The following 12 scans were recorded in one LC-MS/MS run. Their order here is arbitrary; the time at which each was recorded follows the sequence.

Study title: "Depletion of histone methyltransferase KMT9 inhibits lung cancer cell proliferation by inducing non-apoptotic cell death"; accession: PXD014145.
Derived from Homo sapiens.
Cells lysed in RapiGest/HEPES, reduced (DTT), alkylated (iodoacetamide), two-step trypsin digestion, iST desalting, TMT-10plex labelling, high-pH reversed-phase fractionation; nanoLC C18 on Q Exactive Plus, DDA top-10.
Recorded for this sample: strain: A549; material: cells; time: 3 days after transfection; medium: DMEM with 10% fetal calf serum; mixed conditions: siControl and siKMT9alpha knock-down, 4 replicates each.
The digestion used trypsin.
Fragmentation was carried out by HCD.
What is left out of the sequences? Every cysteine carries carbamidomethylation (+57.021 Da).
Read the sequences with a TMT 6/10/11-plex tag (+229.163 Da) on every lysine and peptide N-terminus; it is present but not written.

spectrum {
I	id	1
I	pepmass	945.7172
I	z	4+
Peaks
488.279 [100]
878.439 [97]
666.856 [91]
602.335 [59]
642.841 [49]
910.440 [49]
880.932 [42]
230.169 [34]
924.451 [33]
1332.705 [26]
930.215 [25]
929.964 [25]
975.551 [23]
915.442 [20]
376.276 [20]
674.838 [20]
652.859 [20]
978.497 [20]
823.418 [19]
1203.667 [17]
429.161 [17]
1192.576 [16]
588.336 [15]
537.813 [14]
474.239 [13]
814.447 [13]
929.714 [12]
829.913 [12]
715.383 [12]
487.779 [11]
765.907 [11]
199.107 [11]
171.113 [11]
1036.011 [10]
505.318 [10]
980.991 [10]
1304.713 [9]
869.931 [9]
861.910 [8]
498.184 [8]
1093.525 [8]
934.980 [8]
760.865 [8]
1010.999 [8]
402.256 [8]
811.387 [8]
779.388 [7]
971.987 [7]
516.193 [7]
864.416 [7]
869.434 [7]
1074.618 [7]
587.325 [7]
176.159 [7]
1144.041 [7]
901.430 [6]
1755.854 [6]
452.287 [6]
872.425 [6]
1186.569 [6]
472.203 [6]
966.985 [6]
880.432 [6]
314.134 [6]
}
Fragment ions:
376.28,y1
505.32,y2
674.84,y10(2+)
760.87,y12(2+)
811.39,y13(2+)
861.91,y14(2+)
910.44,y15(2+)
966.99,y16(2+)
402.26,b3(2+)
975.55,b5
488.28,b5(2+)
1074.62,b6
537.81,b6(2+)
1203.67,b7
602.34,b7(2+)
1332.71,b8
666.86,b8(2+)
715.38,b9(2+)
765.91,b10(2+)
823.42,b11(2+)
880.93,b12(2+)
924.45,b13(2+)
980.99,b14(2+)
814.45,y5-CH4SO
642.84,y10-CH4SO(2+)
779.39,y13-CH4SO(2+)
829.91,y14-CH4SO(2+)
878.44,y15-CH4SO(2+)
901.43,y15-H2O(2+)
934.98,y16-CH4SO(2+)
872.43,b12-NH3(2+)
915.44,b13-H2O(2+)
971.99,b14-H2O(2+)
1304.71,a8
929.71,parent-CH4SO(4+)
171.11,PT-CO internal
199.11,PT internal
314.13,PTD internal
429.16,PTDD internal
472.20,PTTGD internal
516.19,PTDDS internal
230.17,intact tag
929.96,parent-CH4SO(4+) M+1
930.22,parent-CH4SO(4+) M+2
Suggested sequence: SKEGDVEEPTDDSLPTTGDAGGREPM(+15.99)EEK (99%)
Retention time: 33.7 min

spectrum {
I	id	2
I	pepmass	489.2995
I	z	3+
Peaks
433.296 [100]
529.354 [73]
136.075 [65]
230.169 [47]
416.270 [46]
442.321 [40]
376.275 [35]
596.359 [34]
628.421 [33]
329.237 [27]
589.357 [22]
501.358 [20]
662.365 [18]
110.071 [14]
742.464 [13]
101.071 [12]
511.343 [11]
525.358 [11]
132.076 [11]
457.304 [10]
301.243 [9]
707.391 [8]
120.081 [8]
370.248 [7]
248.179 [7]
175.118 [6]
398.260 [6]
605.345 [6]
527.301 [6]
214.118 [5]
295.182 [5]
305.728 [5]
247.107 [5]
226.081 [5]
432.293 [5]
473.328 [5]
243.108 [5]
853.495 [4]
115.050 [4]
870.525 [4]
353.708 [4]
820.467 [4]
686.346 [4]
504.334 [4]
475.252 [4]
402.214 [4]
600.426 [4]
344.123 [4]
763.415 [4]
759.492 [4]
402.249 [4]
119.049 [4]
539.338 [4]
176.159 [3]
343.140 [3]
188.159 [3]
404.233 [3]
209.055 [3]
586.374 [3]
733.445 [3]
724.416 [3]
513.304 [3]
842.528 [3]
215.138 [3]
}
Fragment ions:
376.28,y1
433.30,y2
596.36,y3
724.42,y4
329.24,b1
416.27,b2
529.35,b3
628.42,b4
742.46,b5
870.53,b6
707.39,y4-NH3
398.26,b2-H2O
511.34,b3-H2O
853.50,b6-NH3
301.24,a1
501.36,a3
600.43,a4
842.53,a6
733.45,parent(2+)
214.12,VN internal
243.11,NQ internal
101.07,imm. Q
136.08,imm. Y
230.17,intact tag
Suggested sequence: VSIVNQYGK (99%)
Retention time: 40.9 min

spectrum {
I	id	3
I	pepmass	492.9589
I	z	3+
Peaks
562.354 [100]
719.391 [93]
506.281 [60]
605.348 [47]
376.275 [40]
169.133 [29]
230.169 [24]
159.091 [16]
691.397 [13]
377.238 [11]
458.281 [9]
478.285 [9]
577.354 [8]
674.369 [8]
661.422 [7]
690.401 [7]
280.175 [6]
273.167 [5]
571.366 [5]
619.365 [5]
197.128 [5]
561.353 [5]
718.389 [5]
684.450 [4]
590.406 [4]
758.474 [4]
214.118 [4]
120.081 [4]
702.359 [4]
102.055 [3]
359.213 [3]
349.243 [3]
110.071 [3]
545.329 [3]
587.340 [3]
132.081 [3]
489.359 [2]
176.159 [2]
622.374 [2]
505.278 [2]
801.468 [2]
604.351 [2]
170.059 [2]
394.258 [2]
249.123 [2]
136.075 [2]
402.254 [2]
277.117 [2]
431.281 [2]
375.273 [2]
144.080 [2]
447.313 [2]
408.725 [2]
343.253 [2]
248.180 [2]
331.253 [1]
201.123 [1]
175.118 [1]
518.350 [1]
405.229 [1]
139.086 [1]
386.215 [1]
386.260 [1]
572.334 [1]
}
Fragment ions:
376.28,y1
562.35,y2
661.42,y3
758.47,y4
377.24,b1
506.28,b2
605.35,b3
719.39,b4
545.33,y2-NH3
273.17,y2-NH3(2+)
587.34,b3-H2O
702.36,b4-NH3
349.24,a1
478.29,a2
577.35,a3
691.40,a4
169.13,PV-CO internal
197.13,PV internal
214.12,VN internal
102.06,imm. E
120.08,imm. F
159.09,imm. W
230.17,intact tag
Suggested sequence: FEVNPVWK (99%)
Retention time: 55.9 min

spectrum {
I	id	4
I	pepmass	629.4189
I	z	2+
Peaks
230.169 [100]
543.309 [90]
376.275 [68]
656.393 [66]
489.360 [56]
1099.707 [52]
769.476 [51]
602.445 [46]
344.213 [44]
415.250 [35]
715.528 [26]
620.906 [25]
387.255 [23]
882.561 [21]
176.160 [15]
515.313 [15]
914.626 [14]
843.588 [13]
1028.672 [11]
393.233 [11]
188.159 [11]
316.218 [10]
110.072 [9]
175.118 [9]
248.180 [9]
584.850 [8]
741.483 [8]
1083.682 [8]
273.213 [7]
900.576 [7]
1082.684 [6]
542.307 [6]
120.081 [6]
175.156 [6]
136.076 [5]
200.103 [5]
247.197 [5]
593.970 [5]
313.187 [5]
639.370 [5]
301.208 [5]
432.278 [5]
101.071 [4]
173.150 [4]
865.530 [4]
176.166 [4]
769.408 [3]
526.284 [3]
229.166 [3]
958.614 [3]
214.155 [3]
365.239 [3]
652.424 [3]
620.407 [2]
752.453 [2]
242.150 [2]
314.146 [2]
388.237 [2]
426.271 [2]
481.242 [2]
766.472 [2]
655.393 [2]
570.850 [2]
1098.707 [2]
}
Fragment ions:
376.28,y1
489.36,y2
602.45,y3
715.53,y4
843.59,y5
914.63,y6
344.21,b1
415.25,b2
543.31,b3
656.39,b4
769.48,b5
882.56,b6
526.28,b3-NH3
639.37,b4-NH3
752.45,b5-NH3
865.53,b6-NH3
316.22,a1
387.26,a2
515.31,a3
741.48,a5
620.91,parent-NH3(2+)
200.10,AQ internal
214.16,QI-CO internal
242.15,QI internal
313.19,AQI internal
426.27,AQII internal
101.07,imm. Q
230.17,intact tag
Suggested sequence: NAQIILK (99%)
Retention time: 40.6 min

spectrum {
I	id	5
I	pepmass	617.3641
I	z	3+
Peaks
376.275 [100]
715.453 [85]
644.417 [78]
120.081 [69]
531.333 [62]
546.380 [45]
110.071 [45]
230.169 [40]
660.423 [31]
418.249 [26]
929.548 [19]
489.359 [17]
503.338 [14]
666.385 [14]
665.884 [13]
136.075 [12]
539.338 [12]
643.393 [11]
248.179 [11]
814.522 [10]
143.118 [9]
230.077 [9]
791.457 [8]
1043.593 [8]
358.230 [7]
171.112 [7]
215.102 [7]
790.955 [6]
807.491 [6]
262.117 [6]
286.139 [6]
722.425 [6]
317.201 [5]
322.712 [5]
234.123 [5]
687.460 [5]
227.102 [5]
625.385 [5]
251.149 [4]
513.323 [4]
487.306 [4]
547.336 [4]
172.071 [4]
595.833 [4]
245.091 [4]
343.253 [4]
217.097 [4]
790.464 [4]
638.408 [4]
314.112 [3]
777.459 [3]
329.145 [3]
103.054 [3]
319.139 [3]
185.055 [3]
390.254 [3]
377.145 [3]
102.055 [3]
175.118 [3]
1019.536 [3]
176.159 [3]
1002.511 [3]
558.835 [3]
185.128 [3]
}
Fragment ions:
376.28,y1
489.36,y2
546.38,y3
660.42,y4
807.49,y5
317.20,b1
418.25,b2
531.33,b3
644.42,b4
715.45,b5
814.52,b6
929.55,b7
1043.59,b8
643.39,y4-NH3
790.46,y5-NH3
1019.54,y7-NH3
513.32,b3-H2O
390.25,a2
503.34,a3
687.46,a5
143.12,AV-CO internal
171.11,AV internal
172.07,NG internal
185.13,LA internal
215.10,VD internal
230.08,DN internal
234.12,NF-CO internal
262.12,NF internal
286.14,AVD internal
319.14,FNG internal
329.15,VDN internal
377.15,DNF internal
120.08,imm. F
230.17,intact tag
Suggested sequence: STILAVDNFNGIK (99%)
Retention time: 57.0 min

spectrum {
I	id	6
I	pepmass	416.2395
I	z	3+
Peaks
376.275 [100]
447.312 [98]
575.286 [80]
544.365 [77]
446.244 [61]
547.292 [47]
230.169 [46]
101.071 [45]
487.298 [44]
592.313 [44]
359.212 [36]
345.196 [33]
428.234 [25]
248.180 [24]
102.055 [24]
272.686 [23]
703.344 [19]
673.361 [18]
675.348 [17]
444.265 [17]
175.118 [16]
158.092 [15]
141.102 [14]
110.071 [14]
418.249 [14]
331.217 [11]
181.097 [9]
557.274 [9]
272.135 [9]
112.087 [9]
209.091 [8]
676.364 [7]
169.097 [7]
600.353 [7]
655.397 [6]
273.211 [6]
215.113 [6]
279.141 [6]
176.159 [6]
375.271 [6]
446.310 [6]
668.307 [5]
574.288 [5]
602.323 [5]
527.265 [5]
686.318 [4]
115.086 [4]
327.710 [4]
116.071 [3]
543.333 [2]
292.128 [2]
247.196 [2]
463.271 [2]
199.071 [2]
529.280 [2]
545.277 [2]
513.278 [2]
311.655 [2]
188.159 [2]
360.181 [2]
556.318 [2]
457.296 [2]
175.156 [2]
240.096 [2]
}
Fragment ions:
376.28,y1
447.31,y2
544.37,y3
272.69,y3(2+)
359.21,b1
446.24,b2
575.29,b3
703.34,b4
655.40,y4-NH3
428.23,b2-H2O
557.27,b3-H2O
686.32,b4-NH3
331.22,a1
418.25,a2
547.29,a3
675.35,a4
141.10,PA-CO internal
169.10,PA internal
101.07,imm. Q
102.06,imm. E
230.17,intact tag
Suggested sequence: ESEQPAK (98%)
Retention time: 16.4 min

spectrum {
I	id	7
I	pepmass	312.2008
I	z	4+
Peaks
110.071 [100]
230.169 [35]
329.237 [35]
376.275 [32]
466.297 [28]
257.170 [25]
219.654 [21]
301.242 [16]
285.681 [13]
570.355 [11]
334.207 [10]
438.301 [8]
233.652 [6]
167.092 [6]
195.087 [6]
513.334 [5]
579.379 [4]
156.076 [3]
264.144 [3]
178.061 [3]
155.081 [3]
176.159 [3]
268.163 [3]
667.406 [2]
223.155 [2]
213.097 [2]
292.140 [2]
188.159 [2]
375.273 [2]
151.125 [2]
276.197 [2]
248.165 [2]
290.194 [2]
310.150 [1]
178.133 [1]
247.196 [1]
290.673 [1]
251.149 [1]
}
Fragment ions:
376.28,y1
513.33,y2
257.17,y2(2+)
570.36,y3
285.68,y3(2+)
667.41,y4
334.21,y4(2+)
329.24,b1
466.30,b2
233.65,b2(2+)
579.38,b3
290.19,b3(2+)
301.24,a1
438.30,a2
155.08,PG internal
167.09,GH-CO internal
195.09,GH internal
223.16,HL-CO internal
251.15,HL internal
268.16,LPG internal
292.14,PGH internal
110.07,imm. H
230.17,intact tag
Suggested sequence: VHLPGHK (99%)
Retention time: 19.8 min

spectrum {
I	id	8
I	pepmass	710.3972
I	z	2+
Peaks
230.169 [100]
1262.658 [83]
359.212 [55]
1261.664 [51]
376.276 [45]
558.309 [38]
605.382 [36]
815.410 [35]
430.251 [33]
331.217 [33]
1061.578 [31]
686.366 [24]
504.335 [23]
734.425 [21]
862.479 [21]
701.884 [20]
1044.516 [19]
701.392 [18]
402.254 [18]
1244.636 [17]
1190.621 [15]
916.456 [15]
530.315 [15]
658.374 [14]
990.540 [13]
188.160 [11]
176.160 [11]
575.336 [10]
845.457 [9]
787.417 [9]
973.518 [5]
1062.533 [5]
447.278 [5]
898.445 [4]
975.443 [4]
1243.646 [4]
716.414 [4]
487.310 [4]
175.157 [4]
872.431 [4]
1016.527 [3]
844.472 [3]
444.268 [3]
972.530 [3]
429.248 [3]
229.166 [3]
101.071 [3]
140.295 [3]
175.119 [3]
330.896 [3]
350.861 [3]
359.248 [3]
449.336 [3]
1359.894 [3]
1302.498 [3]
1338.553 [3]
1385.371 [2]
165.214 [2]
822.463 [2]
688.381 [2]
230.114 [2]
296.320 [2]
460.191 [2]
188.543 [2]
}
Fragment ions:
376.28,y1
504.34,y2
605.38,y3
734.43,y4
862.48,y5
990.54,y6
1061.58,y7
359.21,b1
430.25,b2
558.31,b3
686.37,b4
815.41,b5
916.46,b6
1044.52,b7
359.25,y1-NH3
487.31,y2-NH3
716.41,y4-H2O
844.47,y5-H2O
845.46,y5-NH3
972.53,y6-H2O
973.52,y6-NH3
898.45,b6-H2O
331.22,a1
402.25,a2
530.32,a3
658.37,a4
787.42,a5
1016.53,a7
701.39,parent-H2O(2+)
701.88,parent-NH3(2+)
230.11,TQ internal
101.07,imm. Q
230.17,intact tag
Suggested sequence: EAQQETQK (99%)
Retention time: 15.0 min

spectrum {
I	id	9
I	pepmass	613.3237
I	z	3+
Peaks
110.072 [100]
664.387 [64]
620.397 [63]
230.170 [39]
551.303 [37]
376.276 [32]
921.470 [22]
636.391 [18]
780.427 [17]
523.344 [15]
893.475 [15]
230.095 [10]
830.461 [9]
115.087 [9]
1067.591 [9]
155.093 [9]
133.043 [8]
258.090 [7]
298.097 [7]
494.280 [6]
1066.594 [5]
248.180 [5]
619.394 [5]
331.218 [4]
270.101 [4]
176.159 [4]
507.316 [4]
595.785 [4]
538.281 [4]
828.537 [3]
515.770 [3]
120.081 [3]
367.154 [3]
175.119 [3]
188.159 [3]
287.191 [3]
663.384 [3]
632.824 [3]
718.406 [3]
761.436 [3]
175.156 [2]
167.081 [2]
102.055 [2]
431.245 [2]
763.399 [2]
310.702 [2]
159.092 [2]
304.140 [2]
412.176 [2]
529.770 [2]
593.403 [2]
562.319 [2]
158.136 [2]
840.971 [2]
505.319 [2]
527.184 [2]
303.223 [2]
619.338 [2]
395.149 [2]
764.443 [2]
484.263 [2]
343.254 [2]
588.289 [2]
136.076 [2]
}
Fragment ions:
376.28,y1
523.34,y2
620.40,y3
310.70,y3(2+)
780.43,y4
331.22,b1
494.28,b2
551.30,b3
664.39,b4
761.44,b5
921.47,b6
529.77,b7(2+)
763.40,y4-NH3
303.22,a1
636.39,a4
893.48,a6
230.10,PC-CO internal
258.09,PC internal
270.10,CH-CO internal
298.10,CH internal
395.15,PCH internal
110.07,imm. H
120.08,imm. F
133.04,imm. C(cam)
136.08,imm. Y
230.17,intact tag
Suggested sequence: TYGLPCHCPFK (99%)
Retention time: 39.3 min

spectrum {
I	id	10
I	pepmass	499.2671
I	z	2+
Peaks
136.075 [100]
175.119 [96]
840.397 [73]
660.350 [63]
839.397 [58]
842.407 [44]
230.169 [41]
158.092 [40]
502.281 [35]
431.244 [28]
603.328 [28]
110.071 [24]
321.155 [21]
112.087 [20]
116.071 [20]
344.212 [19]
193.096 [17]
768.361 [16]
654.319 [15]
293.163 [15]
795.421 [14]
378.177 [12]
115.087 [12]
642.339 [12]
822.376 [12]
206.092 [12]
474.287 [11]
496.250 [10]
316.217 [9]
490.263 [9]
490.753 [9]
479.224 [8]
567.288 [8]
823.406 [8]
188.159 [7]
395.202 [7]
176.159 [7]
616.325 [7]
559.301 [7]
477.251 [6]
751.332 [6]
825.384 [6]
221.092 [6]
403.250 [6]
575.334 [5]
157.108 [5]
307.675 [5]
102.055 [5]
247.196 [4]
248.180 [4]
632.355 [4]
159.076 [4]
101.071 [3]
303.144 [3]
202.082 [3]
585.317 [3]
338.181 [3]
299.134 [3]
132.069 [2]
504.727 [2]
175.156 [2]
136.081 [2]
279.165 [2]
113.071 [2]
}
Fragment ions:
175.12,y1
338.18,y2
395.20,y3
496.25,y4
567.29,y5
654.32,y6
344.21,b1
431.24,b2
502.28,b3
603.33,b4
660.35,b5
823.41,b6
157.11,y1-H2O
158.09,y1-NH3
321.16,y2-NH3
378.18,y3-NH3
479.22,y4-NH3
585.32,b4-H2O
642.34,b5-H2O
316.22,a1
403.25,a2
474.29,a3
575.33,a4
632.36,a5
795.42,a6
490.26,parent-H2O(2+)
490.75,parent-NH3(2+)
159.08,SA internal
193.10,GY-CO internal
221.09,GY internal
112.09,imm. R-NH3
136.08,imm. Y
230.17,intact tag
Suggested sequence: NSATGYR (99%)
Retention time: 11.4 min

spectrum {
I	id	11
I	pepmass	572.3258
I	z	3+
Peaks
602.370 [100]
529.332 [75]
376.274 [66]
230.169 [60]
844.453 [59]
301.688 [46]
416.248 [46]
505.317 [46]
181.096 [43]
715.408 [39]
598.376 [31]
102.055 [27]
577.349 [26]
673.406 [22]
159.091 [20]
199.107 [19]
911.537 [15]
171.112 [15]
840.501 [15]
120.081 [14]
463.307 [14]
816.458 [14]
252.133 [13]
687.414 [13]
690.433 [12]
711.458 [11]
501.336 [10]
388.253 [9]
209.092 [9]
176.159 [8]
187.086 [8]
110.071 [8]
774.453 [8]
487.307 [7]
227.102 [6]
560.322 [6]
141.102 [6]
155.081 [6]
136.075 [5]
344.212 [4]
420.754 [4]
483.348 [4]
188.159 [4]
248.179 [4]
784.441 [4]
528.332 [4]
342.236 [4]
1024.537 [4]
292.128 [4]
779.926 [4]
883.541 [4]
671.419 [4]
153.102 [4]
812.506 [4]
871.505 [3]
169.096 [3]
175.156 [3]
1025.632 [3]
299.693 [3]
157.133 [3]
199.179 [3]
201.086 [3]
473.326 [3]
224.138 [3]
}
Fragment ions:
376.27,y1
505.32,y2
602.37,y3
301.69,y3(2+)
673.41,y4
774.45,y5
871.51,y6
416.25,b1
529.33,b2
715.41,b3
844.45,b4
487.31,y2-H2O
1024.54,b6-H2O
388.25,a1
501.34,a2
687.41,a3
816.46,a4
141.10,AP-CO internal
169.10,AP internal
171.11,PT-CO internal
181.10,PT-H2O internal
199.11,PT internal
209.09,EP-H2O internal
227.10,EP internal
102.06,imm. E
159.09,imm. W
230.17,intact tag
Suggested sequence: WLWEPTAPEK (99%)
Retention time: 60.2 min

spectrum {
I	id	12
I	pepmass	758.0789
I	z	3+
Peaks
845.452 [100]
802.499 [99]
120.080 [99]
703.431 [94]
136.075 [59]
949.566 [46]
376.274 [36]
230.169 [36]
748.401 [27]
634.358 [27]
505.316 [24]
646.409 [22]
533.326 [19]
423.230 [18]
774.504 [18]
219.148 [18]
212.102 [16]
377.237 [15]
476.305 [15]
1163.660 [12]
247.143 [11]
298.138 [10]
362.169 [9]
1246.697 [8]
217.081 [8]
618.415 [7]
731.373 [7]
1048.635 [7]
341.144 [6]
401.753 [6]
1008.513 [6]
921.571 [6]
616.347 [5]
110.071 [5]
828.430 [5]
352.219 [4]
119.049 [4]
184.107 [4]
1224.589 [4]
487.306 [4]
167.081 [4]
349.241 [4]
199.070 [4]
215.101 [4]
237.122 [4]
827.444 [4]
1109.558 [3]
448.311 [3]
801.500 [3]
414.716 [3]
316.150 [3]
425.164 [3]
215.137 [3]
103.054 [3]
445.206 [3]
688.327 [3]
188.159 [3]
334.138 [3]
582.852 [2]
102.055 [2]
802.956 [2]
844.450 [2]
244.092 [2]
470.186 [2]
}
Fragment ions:
376.27,y1
505.32,y2
634.36,y3
748.40,y4
845.45,y5
423.23,y5(2+)
1008.51,y6
1109.56,y7
1224.59,y8
377.24,b1
476.31,b2
533.33,b3
646.41,b4
703.43,b5
802.50,b6
949.57,b7
1048.64,b8
1163.66,b9
487.31,y2-H2O
616.35,y3-H2O
731.37,y4-NH3
827.44,y5-H2O
828.43,y5-NH3
414.72,y5-NH3(2+)
1246.70,b10-H2O
349.24,a1
448.31,a2
618.42,a4
774.50,a6
921.57,a7
184.11,PN-CO internal
199.07,DT-H2O internal
212.10,PN internal
215.10,VD internal
217.08,DT internal
219.15,VF-CO internal
244.09,NE internal
247.14,VF internal
298.14,VDT-H2O internal
316.15,VDT internal
341.14,PNE internal
362.17,FVD internal
470.19,PNEE internal
102.06,imm. E
120.08,imm. F
136.08,imm. Y
230.17,intact tag
Suggested sequence: FVGLGVFVDTYPNEEK (99%)
Retention time: 67.5 min